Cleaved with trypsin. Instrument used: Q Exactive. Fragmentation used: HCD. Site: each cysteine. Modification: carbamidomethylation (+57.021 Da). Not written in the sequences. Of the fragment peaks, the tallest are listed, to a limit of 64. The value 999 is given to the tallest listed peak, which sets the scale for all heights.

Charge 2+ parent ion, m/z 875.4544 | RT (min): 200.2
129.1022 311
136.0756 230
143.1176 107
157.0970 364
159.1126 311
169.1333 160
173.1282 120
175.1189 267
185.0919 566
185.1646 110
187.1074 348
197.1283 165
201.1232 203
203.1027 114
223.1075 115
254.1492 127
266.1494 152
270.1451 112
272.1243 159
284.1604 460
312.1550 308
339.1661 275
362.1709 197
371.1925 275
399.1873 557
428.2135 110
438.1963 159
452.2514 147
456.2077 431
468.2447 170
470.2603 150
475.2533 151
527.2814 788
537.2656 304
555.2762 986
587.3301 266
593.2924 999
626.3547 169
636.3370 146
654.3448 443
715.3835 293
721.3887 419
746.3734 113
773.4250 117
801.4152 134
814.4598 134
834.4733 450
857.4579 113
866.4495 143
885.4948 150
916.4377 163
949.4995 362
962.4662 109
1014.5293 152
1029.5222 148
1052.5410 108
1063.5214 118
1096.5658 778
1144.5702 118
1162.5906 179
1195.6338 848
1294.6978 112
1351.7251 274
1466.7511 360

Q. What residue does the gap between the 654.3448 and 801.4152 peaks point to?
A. Gap of 147.0704 observed, consistent with residue mass 147.0684 for phenylalanine (F).

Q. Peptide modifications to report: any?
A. No modification to report.

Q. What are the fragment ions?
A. {"y2 +GF": 223.11, "y6": 593.29, "y7 +K": 721.39, "y8 +L": 834.47, "y9 +D": 949.50, "y9^2": 475.25, "y10 +F": 1096.57, "y11 +V": 1195.63, "y12 +V": 1294.70, "y13 +G": 1351.73, "y14 +D": 1466.75, "b2 +SP": 185.09, "b3 +V": 284.16, "b4 +D": 399.19, "b5 +G": 456.21, "b6 +V": 555.28, "b7 +V": 654.34, "b8 +F": 801.42, "b9 +D": 916.44, "b10 +L": 1029.52, "b3-H2O": 266.15, "b5-H2O": 438.20, "b6-H2O": 537.27, "b7-H2O": 636.34, "a2": 157.10, "a4": 371.19, "a5": 428.21, "a6": 527.28, "a7": 626.35, "precursor-H2O^2": 866.45, "internal PV-CO": 169.13, "internal PV": 197.13, "internal PTA": 270.15, "internal VDG": 272.12, "internal PVD": 312.16, "internal VFD": 362.17, "internal PVDGV": 468.24}

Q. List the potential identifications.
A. SPVDGVVFDLKPTATGF
Probability: 99%
Other possibilities: none in contention